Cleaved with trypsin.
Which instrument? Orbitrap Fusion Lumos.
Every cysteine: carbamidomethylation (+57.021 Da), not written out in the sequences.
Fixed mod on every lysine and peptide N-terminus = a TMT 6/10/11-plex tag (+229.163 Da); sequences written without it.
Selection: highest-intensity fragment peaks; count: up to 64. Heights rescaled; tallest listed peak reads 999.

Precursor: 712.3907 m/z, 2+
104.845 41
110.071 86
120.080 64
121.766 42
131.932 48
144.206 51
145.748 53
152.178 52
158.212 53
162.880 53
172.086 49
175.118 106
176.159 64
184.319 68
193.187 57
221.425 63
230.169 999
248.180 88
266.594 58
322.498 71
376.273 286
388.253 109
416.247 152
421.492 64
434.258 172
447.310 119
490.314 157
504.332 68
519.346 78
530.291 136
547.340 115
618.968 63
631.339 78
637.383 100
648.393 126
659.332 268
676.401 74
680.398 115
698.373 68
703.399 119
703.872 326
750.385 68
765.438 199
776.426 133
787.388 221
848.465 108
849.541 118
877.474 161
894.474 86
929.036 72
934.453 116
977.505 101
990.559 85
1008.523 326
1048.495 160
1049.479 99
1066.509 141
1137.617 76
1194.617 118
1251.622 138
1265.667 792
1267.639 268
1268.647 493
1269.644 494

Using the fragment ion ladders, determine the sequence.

The 2+ precursor at m/z 712.3907 corresponds to a neutral mass of 1422.767 Da.

The y series goes from the C-terminus, and its starting value is water plus a proton (19.018):
y1 376.273: +357.255 = K(+229.16)
y2 490.314: +114.041 = N
y3 637.383: +147.069 = F
y4 765.438: +128.055 = Q
y5 894.474: +129.036 = E
y6 1008.523: +114.049 = N
From the last y ion to the whole peptide (MH+): 415.25 = W with the terminal +229.16

Start at 1.007 (a proton) and follow the b series from the N-terminus:
b1 416.247: +415.240 = W with the terminal +229.16
b2 530.291: +114.044 = N
b3 659.332: +129.041 = E
b4 787.388: +128.056 = Q
b5 934.453: +147.065 = F
b6 1048.495: +114.042 = N
From the last b ion to the whole peptide (MH+, less water): 357.27 = K(+229.16)

The match is WNEQFNK (calculated mass 1422.766 Da).

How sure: 99%
Annotated peaks:
376.273  y1
490.314  y2
637.383  y3
765.438  y4
894.474  y5
1008.523  y6
416.247  b1
530.291  b2
659.332  b3
787.388  b4
934.453  b5
1048.495  b6
388.253  a1
631.339  a3
703.872  p-NH3++
120.080  F immonium
230.169  tag ion